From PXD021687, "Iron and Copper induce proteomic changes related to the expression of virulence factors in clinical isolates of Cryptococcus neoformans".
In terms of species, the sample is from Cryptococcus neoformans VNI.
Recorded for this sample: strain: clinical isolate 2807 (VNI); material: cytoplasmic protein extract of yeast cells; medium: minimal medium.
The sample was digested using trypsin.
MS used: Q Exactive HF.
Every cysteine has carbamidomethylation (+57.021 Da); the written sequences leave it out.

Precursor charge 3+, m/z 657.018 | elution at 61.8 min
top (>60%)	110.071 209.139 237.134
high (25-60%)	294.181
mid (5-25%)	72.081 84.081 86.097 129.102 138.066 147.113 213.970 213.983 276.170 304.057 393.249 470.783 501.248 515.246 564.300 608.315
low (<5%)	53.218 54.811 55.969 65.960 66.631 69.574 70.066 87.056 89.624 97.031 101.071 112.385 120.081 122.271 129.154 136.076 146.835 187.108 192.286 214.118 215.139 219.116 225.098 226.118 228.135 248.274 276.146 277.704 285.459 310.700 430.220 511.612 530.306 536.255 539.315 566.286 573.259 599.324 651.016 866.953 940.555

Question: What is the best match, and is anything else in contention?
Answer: HVGQNLQDHPILSHVFK
Certainty: high

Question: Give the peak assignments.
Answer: 147.113: y1 +K, 294.181: y2 +F, 393.249: y3 +V, 530.306: y4 +H, 940.555: y8, 470.783: y8²⁺, 539.315: y9²⁺ +H, 866.953: y15²⁺, 237.134: b2 +HV, 536.255: b5 +GQN, 515.246: b9²⁺, 129.102: y1-H2O, 276.170: y2-H2O, 599.324: y5-H2O, 276.146: b3-H2O, 209.139: a2, 651.016: precursor-H2O³⁺, 225.098: SH internal, 228.135: NL internal, 70.066: imm(P), 72.081: imm(V), 84.081: imm(K-NH3), 86.097: imm(L/I), 87.056: imm(N), 101.071: imm(Q), 110.071: imm(H), 120.081: imm(F)

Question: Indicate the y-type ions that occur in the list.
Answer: y1, y2, y3, y4, y8, y9 and y15.

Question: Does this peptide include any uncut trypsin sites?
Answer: No, none.

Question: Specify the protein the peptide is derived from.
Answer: Glucose-methanol-choline oxidoreductase (CNAG_05258, J9VS38), residues 306 to 322.

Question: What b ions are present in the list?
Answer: b2, b5 and b9.